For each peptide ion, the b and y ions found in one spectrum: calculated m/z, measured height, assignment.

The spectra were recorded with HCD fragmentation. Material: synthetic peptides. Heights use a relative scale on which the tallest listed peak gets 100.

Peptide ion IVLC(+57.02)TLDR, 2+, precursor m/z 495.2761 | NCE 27
175.119 5 y1
213.160 46 b2
290.146 2 y2
326.244 4 b3
332.658 2 y5++
389.200 16 y6++
403.230 3 y3
438.734 2 y7++
486.274 3 b4
504.278 17 y4
664.308 35 y5
777.392 100 y6
876.461 13 y7

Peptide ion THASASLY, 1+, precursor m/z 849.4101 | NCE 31
239.114 100 b2
310.151 72 b3
397.183 25 b4
468.220 27 b5
555.252 38 b6
668.336 17 b7

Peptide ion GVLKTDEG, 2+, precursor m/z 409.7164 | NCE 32
157.097 47 b2
205.082 13 y2
270.181 4 b3
320.109 4 y3
421.157 17 y4
549.251 65 y5
614.351 19 b6
662.336 100 y6
743.393 5 b7

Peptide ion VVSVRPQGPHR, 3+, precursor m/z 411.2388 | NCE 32
175.119 14 y1
199.144 5 b2
346.185 2 y6++
424.236 1 y7++
466.252 2 y4
473.770 4 y8++
517.286 100 y9++
566.820 33 y10++
691.363 13 y6

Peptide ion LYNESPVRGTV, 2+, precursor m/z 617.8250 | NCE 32
118.086 2 y1
219.134 1 y2
277.155 21 b2
314.692 3 y6++
391.198 9 b3
432.257 7 y4
520.240 3 b4
531.325 3 y5
561.283 1 y10++
607.272 1 b5
628.378 68 y6
715.410 76 y7
844.452 37 y8
958.495 100 y9
959.495 30 b8
1016.516 1 b9
1121.559 15 y10

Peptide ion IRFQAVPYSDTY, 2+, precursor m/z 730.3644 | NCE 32
182.081 13 y1
270.192 2 b2
283.129 19 y2
358.216 2 b6++
406.742 2 b7++
485.188 2 y4
545.319 3 b4
616.357 19 b5
648.251 2 y5
715.425 100 b6
745.304 25 y6
812.478 1 b7
844.372 1 y7
975.541 14 b8
1062.573 7 b9
1177.600 25 b10
1278.648 2 b11

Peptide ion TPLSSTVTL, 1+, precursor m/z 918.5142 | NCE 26
199.108 9 b2
312.192 19 b3
399.224 40 b4
486.256 26 b5
587.304 46 b6
607.330 10 y6
686.372 100 b7
787.420 46 b8
817.467 9 y8

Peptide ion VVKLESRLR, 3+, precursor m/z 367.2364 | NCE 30
175.119 11 y1
199.144 3 b2
266.172 11 y4++
288.203 2 y2
330.693 3 y5++
387.235 23 y6++
451.283 100 y7++
500.817 50 y8++
531.336 2 y4
660.379 3 y5
773.463 3 y6

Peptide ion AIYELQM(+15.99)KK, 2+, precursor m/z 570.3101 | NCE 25
147.113 8 y1
185.128 23 b2
275.208 3 y2
348.192 7 b3
396.718 2 y6++
422.243 6 y3
477.234 10 b4
478.250 100 y7++
534.792 11 y8++
550.302 9 y4
590.318 2 b5
663.386 19 y5
792.428 24 y6
865.412 2 b7
955.492 62 y7
993.507 3 b8

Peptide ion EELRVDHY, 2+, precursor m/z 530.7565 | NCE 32
182.081 28 y1
259.092 7 b2
319.140 20 y2
401.714 24 y6++
434.167 5 y3
440.220 50 b7++
466.235 5 y7++
528.278 8 b4
533.235 5 y4
627.346 4 b5
689.337 7 y5
742.373 100 b6
802.421 13 y6
879.432 29 b7
931.463 4 y7